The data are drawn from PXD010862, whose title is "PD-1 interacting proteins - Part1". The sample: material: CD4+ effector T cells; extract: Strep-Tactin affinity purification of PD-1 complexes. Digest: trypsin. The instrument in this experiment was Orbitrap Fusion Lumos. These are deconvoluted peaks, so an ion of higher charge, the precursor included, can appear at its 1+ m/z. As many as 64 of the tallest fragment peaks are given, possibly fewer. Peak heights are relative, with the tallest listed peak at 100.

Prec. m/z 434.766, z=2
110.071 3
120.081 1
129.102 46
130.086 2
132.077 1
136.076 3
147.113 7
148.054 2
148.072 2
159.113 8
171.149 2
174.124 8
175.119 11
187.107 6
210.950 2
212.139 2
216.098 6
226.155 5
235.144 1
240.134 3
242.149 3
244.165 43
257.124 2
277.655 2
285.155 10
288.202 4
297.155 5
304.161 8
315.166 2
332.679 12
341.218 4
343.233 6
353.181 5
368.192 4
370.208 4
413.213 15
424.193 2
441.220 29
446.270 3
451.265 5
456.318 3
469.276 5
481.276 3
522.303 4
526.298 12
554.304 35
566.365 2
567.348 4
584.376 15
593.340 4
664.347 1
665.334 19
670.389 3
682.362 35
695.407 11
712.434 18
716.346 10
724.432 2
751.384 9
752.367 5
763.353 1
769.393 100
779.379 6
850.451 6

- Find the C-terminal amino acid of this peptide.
  That is lysine (K).

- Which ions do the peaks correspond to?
  y(1) +K (147.113); y(2) +P (244.165); y(3) +V (343.233); y(4) +L (456.318); y(5) +Q (584.376); y(6) +Q (712.434); b(2) +[Carbamidomethyl]-VQ (285.155); b(3) +Q (413.213); b(4) +L (526.298); y(1)-NH3 (130.086); y(2)-H2O (226.155); y(5)-NH3 (567.348); y(6)-NH3 (695.407); a(1) (129.102); internal QLV (341.218); internal QQL (370.208); internal QQLV (469.276)

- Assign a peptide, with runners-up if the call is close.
  [Carbamidomethyl]-VQQLVPK - 90%

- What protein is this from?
  Alpha-actinin-4 (Actn4, P57780), residues 627 to 633.